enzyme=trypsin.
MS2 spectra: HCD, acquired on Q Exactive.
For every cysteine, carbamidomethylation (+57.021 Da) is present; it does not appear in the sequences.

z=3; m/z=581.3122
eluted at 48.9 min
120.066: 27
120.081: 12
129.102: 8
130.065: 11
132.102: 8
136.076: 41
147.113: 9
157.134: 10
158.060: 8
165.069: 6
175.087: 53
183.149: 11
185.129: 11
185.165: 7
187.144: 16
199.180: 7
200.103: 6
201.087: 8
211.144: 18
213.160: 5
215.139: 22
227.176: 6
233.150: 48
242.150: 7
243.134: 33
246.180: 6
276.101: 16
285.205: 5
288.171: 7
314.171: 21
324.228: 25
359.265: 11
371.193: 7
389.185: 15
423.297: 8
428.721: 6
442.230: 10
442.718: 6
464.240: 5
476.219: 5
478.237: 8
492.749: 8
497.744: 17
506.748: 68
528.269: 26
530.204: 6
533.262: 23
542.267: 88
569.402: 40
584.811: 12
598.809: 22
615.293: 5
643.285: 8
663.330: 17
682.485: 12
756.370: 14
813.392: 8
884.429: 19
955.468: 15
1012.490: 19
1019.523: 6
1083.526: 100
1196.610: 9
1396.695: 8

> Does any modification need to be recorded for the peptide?
Yes, it has oxidation on M2.

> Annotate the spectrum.
b12 1083.526 | b12 2+ 542.267 | b11 2+ 506.748 | y2 233.150 | internal-IE 243.134 | y1 120.066 | b12-H2O 2+ 533.262 | b13 2+ 598.809 | y2-H2O 215.139 | internal-AIE 314.171 | b11 1012.490 | b9 884.429 | b14 2+ 663.330 | b11-H2O 2+ 497.744 | b10 955.468 | b7 756.370 | internal-AI 185.129 | internal-AI-CO 157.134 | b13 1196.610 | internal-EA 201.087 | b15 1396.695 | b8 813.392 | b6 643.285 | b10 2+ 478.237 | internal-LL-CO 199.180 | internal-LGA 242.150 | internal-GAIE 371.193 | b12-CH4SO 1019.523 | b9 2+ 442.718 | b5 530.204 | internal-GAA 200.103 | internal-LL 227.176 | a6 615.293

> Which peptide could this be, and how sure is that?
SM[+15.9949]TGHLLGAAGAIEAIIT
Est. probability: 95%

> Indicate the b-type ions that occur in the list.
b5, b6, b7, b8, b9, b10, b11, b12, b13, b14 and b15.